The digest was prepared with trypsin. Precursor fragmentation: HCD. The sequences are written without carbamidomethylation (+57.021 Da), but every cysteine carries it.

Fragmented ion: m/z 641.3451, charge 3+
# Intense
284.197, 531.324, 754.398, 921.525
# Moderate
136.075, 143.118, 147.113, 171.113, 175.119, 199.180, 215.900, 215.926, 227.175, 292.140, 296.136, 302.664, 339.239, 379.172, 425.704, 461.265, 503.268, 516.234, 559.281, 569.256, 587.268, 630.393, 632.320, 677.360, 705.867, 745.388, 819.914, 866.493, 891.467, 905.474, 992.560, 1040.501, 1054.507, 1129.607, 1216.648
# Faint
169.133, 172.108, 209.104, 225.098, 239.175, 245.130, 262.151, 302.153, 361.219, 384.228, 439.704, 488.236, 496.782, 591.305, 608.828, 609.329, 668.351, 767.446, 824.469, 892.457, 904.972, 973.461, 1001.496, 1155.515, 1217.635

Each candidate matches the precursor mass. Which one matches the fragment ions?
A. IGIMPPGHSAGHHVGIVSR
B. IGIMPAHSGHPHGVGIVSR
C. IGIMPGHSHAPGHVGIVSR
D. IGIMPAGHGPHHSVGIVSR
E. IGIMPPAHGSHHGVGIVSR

C, i.e. IGIMPGHSHAPGHVGIVSR. Matched fragment ions of the b and y series: 13 for A, 15 for B, 23 for C, 11 for D and 12 for E.

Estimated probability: 99%
What each peak is:
y(1): 175.119
y(2): 262.151
y(3): 361.219
y(5): 531.324
y(6): 630.393
y(7): 767.446
y(7)²⁺: 384.228
y(8): 824.469
y(9): 921.525
y(9)²⁺: 461.265
y(10): 992.560
y(10)²⁺: 496.782
y(11): 1129.607
y(12): 1216.648
y(12)²⁺: 608.828
y(13)²⁺: 677.360
y(14)²⁺: 705.867
y(15)²⁺: 754.398
y(16)²⁺: 819.914
y(18)²⁺: 904.972
b(2): 171.113
b(3): 284.197
b(10): 1001.496
y(3)-H2O²⁺: 172.108
y(13)-H2O²⁺: 668.351
y(15)-H2O²⁺: 745.388
a(2): 143.118
int. HA: 209.104
int. HS: 225.098
int. IM: 245.130
int. PGH: 292.140
int. SHA: 296.136
int. GIM: 302.153
int. PGHS: 379.172
int. PGHSH: 516.234
int. PGHSHA: 587.268
y(12)²⁺ M+1: 609.329
y(18)²⁺ M+1: 905.474